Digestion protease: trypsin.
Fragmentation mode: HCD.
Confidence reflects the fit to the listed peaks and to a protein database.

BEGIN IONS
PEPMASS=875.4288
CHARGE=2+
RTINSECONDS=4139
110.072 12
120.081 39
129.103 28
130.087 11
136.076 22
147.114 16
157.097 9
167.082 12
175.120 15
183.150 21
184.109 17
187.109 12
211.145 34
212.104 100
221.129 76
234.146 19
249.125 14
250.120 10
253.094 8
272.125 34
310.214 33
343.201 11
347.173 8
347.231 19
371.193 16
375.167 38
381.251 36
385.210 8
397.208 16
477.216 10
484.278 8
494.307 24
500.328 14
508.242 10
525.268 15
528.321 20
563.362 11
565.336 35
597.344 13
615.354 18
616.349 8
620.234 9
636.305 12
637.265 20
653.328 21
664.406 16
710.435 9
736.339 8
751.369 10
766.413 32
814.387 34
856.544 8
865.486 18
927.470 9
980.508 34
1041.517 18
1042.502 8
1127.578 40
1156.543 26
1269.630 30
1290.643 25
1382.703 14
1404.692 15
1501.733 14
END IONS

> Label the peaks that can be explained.
y1 147.11, y2 234.15, y3 397.21, y4 525.27, y5 653.33, y6 766.41, y7 865.49, y8 980.51, y9 1127.58, y10 1290.64, y11 1404.69, y12 1501.73, y12 2+ 751.37, b2 249.13, y1-H2O 129.10, y1-NH3 130.09, y4-NH3 508.24, y5-NH3 636.31, a2 221.13, internal PNY 375.17, internal PNYFD 637.27, imm. F 120.08, imm. Y 136.08

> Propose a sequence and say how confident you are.
#1 TFPNYFDVLQQYSK - 0.99